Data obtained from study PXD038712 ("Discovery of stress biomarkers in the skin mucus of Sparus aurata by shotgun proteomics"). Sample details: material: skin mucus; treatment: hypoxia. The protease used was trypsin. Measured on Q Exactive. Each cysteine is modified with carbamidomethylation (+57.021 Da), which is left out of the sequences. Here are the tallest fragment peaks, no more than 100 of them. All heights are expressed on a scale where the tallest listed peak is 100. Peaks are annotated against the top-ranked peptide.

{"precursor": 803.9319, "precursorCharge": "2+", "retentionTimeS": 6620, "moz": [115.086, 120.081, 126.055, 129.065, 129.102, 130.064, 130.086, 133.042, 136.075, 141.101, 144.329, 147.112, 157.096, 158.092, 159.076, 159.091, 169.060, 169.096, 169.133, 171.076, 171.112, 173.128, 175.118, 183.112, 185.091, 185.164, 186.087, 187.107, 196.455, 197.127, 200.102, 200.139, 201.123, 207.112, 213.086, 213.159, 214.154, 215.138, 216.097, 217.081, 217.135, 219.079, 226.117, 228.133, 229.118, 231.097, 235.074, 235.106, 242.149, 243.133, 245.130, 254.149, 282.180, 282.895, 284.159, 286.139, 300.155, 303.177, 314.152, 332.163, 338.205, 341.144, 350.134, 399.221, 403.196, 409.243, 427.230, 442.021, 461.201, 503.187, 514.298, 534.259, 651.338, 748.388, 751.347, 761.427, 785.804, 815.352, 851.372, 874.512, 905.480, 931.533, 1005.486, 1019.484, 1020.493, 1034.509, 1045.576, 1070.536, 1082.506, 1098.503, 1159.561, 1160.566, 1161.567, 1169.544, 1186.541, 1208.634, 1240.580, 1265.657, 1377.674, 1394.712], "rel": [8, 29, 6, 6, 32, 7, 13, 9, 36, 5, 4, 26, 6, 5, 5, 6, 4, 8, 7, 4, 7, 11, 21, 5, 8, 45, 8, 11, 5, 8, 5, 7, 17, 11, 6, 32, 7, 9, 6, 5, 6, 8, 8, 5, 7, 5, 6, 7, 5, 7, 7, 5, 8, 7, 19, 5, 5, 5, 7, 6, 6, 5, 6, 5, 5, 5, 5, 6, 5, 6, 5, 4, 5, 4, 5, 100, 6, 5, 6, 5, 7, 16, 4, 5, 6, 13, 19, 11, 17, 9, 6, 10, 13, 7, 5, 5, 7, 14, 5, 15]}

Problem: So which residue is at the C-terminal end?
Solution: Arginine (R).

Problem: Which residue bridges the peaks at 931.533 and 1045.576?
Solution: The peaks are 114.043 apart, matching asparagine (N) with residue mass 114.043.

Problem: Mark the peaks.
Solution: 761.43: y6 | 185.16: a2 | 136.08: immonium Y | 213.16: b2 | 120.08: immonium F | 175.12: y1 | 1045.58: y9 | 931.53: y8 | 1394.71: y12 | 1265.66: y11 | 350.13: int(EGY) | 303.18: y2 | 158.09: y1-NH3 | 286.14: int(VEG) | 1208.63: y10 | 399.22: b4 | 1377.67: y12-NH3 | 874.51: y7

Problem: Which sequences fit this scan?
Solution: IVEGYNGIPFTIQR, 0.99

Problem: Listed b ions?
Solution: b2 and b4.

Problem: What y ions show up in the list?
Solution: y1, y2, y6, y7, y8, y9, y10, y11 and y12.